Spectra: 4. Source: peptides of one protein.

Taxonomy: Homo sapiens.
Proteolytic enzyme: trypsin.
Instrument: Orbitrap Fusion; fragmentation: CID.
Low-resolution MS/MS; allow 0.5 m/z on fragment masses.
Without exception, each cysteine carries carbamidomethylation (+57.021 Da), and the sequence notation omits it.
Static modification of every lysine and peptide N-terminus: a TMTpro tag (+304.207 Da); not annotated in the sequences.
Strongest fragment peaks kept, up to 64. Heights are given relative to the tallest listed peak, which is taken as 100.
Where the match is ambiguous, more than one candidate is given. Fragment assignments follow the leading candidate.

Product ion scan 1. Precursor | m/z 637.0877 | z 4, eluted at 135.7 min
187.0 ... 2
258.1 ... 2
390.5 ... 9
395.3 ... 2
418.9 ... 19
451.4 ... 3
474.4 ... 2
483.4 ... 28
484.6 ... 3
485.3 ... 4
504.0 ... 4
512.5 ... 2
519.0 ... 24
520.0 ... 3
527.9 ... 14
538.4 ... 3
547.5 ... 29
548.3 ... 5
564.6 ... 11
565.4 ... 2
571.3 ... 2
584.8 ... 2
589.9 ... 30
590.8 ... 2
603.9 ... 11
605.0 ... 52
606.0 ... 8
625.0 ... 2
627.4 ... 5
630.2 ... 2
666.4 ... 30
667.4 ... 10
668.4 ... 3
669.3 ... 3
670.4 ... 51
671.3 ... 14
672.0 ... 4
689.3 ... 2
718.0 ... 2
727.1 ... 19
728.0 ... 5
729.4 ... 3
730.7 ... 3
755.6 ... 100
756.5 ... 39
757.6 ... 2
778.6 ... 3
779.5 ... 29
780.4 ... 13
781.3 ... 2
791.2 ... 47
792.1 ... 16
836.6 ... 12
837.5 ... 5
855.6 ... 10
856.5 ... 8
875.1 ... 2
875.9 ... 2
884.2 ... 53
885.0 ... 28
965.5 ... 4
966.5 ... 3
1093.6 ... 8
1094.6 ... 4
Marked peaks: 512.5 -> y8^2; 605.0 -> y10^2; 670.4 -> y11^2; 727.1 -> y12^2; 755.6 -> y13^2; 791.2 -> y14^2; 527.9 -> y14^3; 855.6 -> y15^2; 884.2 -> y16^2; 589.9 -> y16^3; 666.4 -> b3; 779.5 -> b4; 390.5 -> b4^2; 836.6 -> b5; 418.9 -> b5^2; 965.5 -> b6; 483.4 -> b6^2; 1093.6 -> b8; 547.5 -> b8^2; 603.9 -> b9^2; 669.3 -> b10^2; 718.0 -> y12-H2O^2; 667.4 -> b3 iso1; 780.4 -> b4 iso1; 837.5 -> b5 iso1; 1094.6 -> b8 iso1
Candidate sequences:
#1 VDFLGEAGIMGQFSHHNIIR (firm)

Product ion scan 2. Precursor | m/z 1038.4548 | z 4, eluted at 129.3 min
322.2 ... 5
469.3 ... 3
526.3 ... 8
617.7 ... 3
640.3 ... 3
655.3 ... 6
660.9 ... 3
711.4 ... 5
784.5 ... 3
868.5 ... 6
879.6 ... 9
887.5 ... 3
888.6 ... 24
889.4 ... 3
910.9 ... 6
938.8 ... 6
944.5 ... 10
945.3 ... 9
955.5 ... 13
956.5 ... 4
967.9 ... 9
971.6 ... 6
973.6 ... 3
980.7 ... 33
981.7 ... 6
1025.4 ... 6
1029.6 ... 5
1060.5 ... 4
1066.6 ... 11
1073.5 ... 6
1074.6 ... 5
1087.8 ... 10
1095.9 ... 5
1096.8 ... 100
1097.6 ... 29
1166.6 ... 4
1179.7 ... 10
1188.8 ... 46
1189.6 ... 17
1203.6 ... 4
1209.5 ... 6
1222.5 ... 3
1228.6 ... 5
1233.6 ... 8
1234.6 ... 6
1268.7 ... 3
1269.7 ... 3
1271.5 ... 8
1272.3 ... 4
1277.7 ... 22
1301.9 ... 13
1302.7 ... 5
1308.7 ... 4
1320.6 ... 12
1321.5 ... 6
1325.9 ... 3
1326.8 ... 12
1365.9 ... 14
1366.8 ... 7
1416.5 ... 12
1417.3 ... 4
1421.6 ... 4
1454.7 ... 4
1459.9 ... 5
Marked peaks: 322.2 -> y2; 469.3 -> y3; 526.3 -> y4; 655.3 -> y5; 784.5 -> y6; 944.5 -> y7; 1073.5 -> y8; 1233.6 -> y9; 1320.6 -> y10; 660.9 -> y10^2; 1421.6 -> y11; 888.6 -> y15^2; 1066.6 -> y27^3; 868.5 -> b5; 955.5 -> b6; 1454.7 -> b10; 1096.8 -> b16^2; 1188.8 -> b18^2; 1301.9 -> b20^2; 1365.9 -> b22^2; 1416.5 -> b23^2; 1459.9 -> b24^2; 1179.7 -> b18-H2O^2; 980.7 -> y17^2 or y25^3; 1087.8 -> y19^2 or b16-H2O^2; 956.5 -> b6 iso1; 1074.6 -> y8 iso1; 1234.6 -> y9 iso1; 1321.5 -> y10 iso1
Candidate sequences:
#1 FEASESPCLECPEHTLPSPEGATSCECEEGFFR (firm)

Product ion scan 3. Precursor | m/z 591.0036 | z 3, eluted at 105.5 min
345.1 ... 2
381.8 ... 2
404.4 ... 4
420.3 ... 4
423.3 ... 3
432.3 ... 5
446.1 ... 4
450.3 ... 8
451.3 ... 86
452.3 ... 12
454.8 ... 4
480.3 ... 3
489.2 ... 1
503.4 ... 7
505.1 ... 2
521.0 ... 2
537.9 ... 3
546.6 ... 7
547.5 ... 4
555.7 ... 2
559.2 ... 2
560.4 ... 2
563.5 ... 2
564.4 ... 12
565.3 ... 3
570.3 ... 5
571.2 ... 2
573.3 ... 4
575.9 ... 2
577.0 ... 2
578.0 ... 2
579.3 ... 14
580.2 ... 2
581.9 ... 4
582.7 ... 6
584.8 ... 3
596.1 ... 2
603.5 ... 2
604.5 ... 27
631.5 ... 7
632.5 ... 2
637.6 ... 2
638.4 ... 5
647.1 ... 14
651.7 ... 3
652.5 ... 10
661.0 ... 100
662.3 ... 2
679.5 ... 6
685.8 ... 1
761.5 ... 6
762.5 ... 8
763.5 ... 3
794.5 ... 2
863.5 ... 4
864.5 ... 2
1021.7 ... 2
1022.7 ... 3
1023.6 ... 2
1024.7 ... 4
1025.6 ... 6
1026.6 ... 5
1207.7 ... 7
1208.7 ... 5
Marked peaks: 451.3 -> y1; 564.4 -> y2; 679.5 -> y3; 794.5 -> y4; 454.8 -> y5^2; 404.4 -> b1; 503.4 -> b2; 631.5 -> b3; 762.5 -> b4; 863.5 -> b5; 432.3 -> b5^2; 1207.7 -> b8; 604.5 -> b8^2; 661.0 -> b9^2; 423.3 -> b5-H2O^2; 603.5 -> a3; 452.3 -> y1 iso1; 565.3 -> y2 iso1; 632.5 -> b3 iso1; 763.5 -> b4 iso1; 864.5 -> b5 iso1; 1208.7 -> b8 iso1
Candidate sequences:
#1 VVQMTNDDIK (firm)

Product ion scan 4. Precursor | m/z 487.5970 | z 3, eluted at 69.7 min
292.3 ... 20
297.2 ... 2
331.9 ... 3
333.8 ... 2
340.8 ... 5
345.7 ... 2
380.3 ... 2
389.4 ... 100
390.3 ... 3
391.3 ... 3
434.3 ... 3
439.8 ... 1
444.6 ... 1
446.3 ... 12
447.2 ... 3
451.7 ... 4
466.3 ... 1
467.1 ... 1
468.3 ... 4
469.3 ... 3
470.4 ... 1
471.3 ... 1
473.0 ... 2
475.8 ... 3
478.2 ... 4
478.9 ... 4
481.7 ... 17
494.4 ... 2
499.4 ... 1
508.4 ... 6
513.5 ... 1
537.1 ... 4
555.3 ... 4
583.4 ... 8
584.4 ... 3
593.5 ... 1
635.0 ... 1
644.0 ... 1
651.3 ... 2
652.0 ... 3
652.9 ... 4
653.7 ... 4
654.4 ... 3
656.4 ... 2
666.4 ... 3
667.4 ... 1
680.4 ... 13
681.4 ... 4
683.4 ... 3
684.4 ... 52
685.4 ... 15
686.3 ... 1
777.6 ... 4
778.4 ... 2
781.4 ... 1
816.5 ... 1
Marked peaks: 446.3 -> y4; 583.4 -> y5; 292.3 -> y5^2; 680.4 -> y6; 340.8 -> y6^2; 777.6 -> y7; 468.3 -> b1; 555.3 -> b2; 684.4 -> b3; 508.4 -> b6^2; 666.4 -> b3-H2O; 656.4 -> a3; 389.4 -> y7^2 or y3; 481.7 -> precursor-H2O^3; 447.2 -> y4 iso1; 667.4 -> b3-H2O iso1; 681.4 -> y6 iso1; 685.4 -> b3 iso1; 778.4 -> y7 iso1
Candidate sequences:
#1 YSEPPHGLTR (firm)

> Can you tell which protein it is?
Ephrin type-A receptor 2 (EPHA2, P29317).

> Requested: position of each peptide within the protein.
FEASESPCLECPEHTLPSPEGATSCECEEGFFR (283-315), YSEPPHGLTR (385-394), VDFLGEAGIMGQFSHHNIIR (658-677), VVQMTNDDIK (936-945).

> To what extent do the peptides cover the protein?
Residue count: 73 covered of 976 total (7%).